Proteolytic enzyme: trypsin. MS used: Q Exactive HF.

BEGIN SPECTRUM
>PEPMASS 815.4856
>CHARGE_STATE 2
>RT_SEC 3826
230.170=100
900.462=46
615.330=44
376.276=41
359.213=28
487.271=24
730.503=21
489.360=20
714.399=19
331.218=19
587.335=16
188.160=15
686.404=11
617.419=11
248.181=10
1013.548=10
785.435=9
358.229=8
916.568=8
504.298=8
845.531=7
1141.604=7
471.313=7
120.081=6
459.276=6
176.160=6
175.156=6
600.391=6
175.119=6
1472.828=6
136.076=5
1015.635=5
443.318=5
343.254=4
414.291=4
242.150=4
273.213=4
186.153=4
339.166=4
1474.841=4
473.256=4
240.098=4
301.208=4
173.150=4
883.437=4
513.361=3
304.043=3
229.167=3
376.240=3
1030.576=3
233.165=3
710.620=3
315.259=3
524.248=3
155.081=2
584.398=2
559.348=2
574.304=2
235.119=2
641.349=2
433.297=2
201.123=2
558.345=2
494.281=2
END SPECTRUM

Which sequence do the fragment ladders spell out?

The precursor's neutral mass is 1628.957 Da, given m/z 815.4856 and charge 2+.

y-ion series, C-terminus onward, starting at 19.018 (water plus a proton):
y1 376.276: +357.258 = K(+229.16)
y2 489.360: +113.084 = L/I
y3 617.419: +128.059 = Q
y4 730.503: +113.084 = L/I
y5 845.531: +115.028 = D
y6 916.568: +71.037 = A
y7 1015.635: +99.067 = V
Remaining mass between the last y ion and MH+: 614.33 = residues not identified by this step

The b ladder begins at 1.007 (a proton) and is read from the N-terminus:
b1 359.213: +358.206 = E with the terminal +229.16
b2 487.271: +128.058 = Q
b3 615.330: +128.059 = Q
b4 714.399: +99.069 = V
b5 785.435: +71.036 = A
b6 900.462: +115.027 = D
b7 1013.548: +113.086 = L/I
b8 1141.604: +128.056 = Q
Remainder from the last b ion to MH+ minus water: 470.35 = a gap that may be K(+229.16) + L/I (this step gives no order)

The matched peptide is [+229.1629]-EQQVADLQLK[+229.1629], calculated mass 1628.950 Da. Telling L from I takes more than these masses.

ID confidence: 99%
Assigned peaks: intact tag = 230.170, internal LQ = 242.150, a1 = 331.218, b1 = 359.213, y1 = 376.276, a2 = 459.276, b2 = 487.271, y2 = 489.360, a3 = 587.335, y3-NH3 = 600.391, b3 = 615.330, y3 = 617.419, a4 = 686.404, b4 = 714.399, y4 = 730.503, b5 = 785.435, y5 = 845.531, b6-NH3 = 883.437, b6 = 900.462, y6 = 916.568, b7 = 1013.548, y7 = 1015.635, b8 = 1141.604